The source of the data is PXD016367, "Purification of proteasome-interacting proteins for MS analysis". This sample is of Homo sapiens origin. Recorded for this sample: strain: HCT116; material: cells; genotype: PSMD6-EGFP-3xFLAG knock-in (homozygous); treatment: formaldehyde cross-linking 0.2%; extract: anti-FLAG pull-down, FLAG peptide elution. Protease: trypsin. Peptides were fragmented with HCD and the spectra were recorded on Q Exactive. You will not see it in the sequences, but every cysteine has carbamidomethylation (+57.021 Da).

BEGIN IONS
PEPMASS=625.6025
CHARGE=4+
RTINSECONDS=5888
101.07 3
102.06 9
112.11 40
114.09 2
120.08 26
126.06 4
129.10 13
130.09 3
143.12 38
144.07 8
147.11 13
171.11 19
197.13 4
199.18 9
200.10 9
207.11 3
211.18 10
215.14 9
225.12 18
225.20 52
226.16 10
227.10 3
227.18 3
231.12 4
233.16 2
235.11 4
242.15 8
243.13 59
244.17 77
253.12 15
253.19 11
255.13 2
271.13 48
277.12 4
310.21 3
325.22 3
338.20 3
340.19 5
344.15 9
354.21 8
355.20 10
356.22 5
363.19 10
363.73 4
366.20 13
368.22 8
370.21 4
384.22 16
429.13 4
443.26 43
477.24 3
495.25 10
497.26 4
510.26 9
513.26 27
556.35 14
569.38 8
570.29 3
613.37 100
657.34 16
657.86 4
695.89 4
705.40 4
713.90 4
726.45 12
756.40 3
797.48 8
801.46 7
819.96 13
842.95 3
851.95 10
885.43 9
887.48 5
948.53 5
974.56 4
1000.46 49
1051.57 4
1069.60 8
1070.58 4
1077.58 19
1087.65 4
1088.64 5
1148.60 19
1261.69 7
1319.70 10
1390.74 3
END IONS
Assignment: [Acetyl]-EVIELPVKHPELFEALGIAQPK - 75%
Interpreted peaks: 613.37 (y6); 244.17 (y2); 243.13 (a2); 271.13 (b2); 443.26 (y4); 143.12 (internal LG-CO); 513.26 (b4); 120.08 (immonium F); 171.11 (internal LG); 384.22 (b3); 253.12 (b2-H2O); 556.35 (y5); 366.20 (b3-H2O); 147.11 (y1); 129.10 (y1-H2O); 726.45 (y7); 495.25 (b4-H2O); 355.20 (y3-NH3); 226.16 (y2-H2O); 851.95 (b14^2); 102.06 (immonium E); 200.10 (internal AQ); 797.48 (y8); 144.07 (a1); 242.15 (internal ALG); 354.21 (y3-H2O); 1069.60 (b9-H2O); 356.22 (a3); 340.19 (internal ELP); 887.48 (b15^2); 363.73 (y7^2); 713.90 (b12^2); 370.21 (internal GIAQ); 1070.58 (b9-NH3); 277.12 (internal FE); 197.13 (internal PV); 130.09 (y1-NH3); 842.95 (b14-H2O^2); 101.07 (immonium Q); 325.22 (internal PVK); 310.21 (internal LPV); 227.10 (internal PE)